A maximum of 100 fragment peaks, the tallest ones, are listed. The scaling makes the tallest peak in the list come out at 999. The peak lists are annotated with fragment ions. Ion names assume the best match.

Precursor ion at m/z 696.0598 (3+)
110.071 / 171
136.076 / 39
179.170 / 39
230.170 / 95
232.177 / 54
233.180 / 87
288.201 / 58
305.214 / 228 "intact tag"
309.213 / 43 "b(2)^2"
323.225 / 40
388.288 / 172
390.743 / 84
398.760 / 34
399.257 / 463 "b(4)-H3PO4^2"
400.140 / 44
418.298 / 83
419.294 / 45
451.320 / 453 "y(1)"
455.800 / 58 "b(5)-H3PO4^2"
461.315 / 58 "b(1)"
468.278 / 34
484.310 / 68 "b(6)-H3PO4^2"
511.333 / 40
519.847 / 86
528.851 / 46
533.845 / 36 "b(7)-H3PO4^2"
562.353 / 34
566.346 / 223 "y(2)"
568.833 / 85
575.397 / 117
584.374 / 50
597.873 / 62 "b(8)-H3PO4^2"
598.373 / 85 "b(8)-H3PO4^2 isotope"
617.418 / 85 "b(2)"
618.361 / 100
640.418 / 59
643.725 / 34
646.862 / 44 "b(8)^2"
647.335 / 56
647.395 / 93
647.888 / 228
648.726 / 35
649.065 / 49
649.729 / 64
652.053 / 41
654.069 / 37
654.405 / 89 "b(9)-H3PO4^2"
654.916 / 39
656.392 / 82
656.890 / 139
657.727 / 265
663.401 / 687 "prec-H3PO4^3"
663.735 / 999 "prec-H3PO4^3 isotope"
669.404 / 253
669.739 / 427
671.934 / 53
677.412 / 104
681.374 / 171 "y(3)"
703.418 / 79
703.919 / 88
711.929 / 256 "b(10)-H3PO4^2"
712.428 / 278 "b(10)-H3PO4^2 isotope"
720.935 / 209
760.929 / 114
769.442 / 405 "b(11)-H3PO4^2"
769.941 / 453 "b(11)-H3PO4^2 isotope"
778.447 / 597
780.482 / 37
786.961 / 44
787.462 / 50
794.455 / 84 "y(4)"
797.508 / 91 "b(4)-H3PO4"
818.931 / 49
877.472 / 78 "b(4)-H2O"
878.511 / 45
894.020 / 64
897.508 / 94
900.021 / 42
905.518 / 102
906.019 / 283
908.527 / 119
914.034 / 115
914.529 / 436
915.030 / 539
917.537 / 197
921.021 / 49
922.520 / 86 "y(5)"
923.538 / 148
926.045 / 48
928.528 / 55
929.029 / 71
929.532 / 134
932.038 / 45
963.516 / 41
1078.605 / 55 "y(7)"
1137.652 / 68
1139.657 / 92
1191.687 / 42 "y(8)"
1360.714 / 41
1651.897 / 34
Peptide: [+304.2071]-RRPT[+79.9663]LGVQLDDK[+304.2071] (0.99)
Modified residues: a TMTpro tag on the N-terminus, phosphorylation on T4 and a TMTpro tag on K12; Calculated monoisotopic mass: 2085.1593 Da; Matched intensity: 42%; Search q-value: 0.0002; From protein: THO complex subunit 5 (THOC5, Q13769); Protein positions: 325-336; Observed mass: 2085.158 Da; Order not fixed by the main ion series: P3-T4, G6-V7

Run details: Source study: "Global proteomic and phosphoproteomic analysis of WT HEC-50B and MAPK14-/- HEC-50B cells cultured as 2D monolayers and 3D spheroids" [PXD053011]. In terms of species, the sample is from Homo sapiens. The sample: strain: HEC-50B; material: cells; time: 12 days culture; extract: phosphopeptides (Fe-NTA enrichment); mixed conditions: wild type and MAPK14 knockout, 2D monolayer and 3D spheroid; fraction: 4. Enzyme: trypsin. Fragment spectra were generated by HCD and measured on Orbitrap Exploris 480.